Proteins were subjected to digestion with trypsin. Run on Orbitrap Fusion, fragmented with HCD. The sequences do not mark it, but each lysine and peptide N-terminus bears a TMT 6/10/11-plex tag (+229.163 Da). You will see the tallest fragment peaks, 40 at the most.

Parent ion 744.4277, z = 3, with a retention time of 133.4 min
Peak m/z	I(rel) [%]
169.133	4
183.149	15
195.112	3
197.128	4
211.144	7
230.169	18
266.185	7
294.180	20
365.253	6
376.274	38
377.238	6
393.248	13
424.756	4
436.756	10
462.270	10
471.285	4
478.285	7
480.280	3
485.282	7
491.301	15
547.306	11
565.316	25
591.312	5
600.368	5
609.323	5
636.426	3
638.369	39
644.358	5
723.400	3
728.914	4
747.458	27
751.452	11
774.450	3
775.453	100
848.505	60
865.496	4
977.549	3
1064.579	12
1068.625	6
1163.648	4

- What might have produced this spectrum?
  1. FTSPLPPVVSEPIFDK, probability 99%

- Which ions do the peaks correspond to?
  b5 775.453
y5 848.505
y3 638.369
y1 376.274
a5 747.458
b3 565.316
int PPV 294.180
whole tag 230.169
int PL-CO 183.149
y2 491.301
int PPVV 393.248
y7 1064.579
y4 751.452
b3-H2O 547.306
b2 478.285
int PL 211.144
b1 377.238
b8 1068.625
int PPVVSE 609.323
b4-H2O 644.358
y5^2 424.756
int PV 197.128
int PV-CO 169.133
y8 1163.648
y11^2 728.914
y6 977.549
int PP 195.112
int PPVVS 480.280